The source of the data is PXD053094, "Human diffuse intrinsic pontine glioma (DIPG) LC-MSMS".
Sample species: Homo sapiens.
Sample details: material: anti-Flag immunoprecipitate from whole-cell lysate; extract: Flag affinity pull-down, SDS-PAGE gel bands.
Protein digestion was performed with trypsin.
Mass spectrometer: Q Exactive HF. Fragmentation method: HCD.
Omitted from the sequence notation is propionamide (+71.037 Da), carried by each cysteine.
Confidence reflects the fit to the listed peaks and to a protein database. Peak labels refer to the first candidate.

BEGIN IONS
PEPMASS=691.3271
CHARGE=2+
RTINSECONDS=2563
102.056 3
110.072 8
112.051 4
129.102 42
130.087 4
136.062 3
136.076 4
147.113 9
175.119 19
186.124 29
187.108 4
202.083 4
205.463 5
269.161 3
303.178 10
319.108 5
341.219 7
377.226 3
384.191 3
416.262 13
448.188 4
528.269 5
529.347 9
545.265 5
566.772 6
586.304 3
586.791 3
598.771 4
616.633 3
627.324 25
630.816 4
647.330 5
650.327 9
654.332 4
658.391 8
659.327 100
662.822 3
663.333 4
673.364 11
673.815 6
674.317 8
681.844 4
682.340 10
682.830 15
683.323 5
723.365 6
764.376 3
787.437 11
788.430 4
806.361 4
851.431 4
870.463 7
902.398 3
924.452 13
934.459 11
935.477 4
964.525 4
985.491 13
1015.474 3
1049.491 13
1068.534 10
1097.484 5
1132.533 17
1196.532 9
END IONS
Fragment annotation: 175.12 (y1); 303.18 (y2); 416.26 (y3); 529.35 (y4); 658.39 (y5); 787.44 (y6); 934.46 (y7); 1049.49 (y8); 1196.53 (y9); 598.77 (y9(2+)); 662.82 (y10(2+)); 186.12 (b2); 448.19 (b4); 985.49 (y8-64); 1132.53 (y9-64); 566.77 (y9-64(2+)); 630.82 (y10-64(2+)); 269.16 (b3-64); 384.19 (b4-64); 902.40 (b8-64); 1015.47 (b9-64); 659.33 (parent-64(2+)); 102.06 (immonium E)
Putative peptide: GKM(ox)DM(ox)EEIIQR (confidence 99%)
Precursor error: +1.4 ppm; Share of listed intensity explained: 51%; Source protein: Polyadenylate-binding protein-interacting protein 1 (PAIP1, Q9H074); Protein positions: 338-348; Organism: Homo sapiens; Neutral mass: 1380.640 Da